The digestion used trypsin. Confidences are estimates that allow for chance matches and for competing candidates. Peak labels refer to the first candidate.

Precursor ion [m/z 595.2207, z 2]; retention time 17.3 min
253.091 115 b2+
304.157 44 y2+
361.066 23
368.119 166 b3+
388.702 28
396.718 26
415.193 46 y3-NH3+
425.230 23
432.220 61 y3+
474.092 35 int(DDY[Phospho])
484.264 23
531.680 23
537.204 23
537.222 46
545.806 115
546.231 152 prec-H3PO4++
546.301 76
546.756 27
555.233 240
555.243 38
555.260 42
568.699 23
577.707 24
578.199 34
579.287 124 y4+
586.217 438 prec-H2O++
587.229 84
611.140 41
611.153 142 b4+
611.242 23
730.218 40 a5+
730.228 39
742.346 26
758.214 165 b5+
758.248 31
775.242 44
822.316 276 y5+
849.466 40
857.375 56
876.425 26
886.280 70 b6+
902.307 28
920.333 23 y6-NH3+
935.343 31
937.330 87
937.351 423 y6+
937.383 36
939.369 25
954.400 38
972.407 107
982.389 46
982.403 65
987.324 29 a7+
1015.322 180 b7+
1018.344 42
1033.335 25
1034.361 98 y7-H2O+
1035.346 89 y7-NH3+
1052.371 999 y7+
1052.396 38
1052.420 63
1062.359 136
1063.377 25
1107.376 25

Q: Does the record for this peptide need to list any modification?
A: Yes, the peptide has phosphorylation on Y4.

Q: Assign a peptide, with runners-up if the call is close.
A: HDDY[Phospho]FQER
How sure: 99%
Runners-up: none close

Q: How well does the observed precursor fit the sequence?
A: m/z (calc) = 595.2191; error = +2.6 ppm.

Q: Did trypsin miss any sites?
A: Missed cleavages: none.

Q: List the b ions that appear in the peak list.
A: b2, b3, b4, b5, b6 and b7.

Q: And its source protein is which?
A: Cleavage and polyadenylation specificity factor subunit 7 (CPSF7, Q8N684), residues 448 to 455.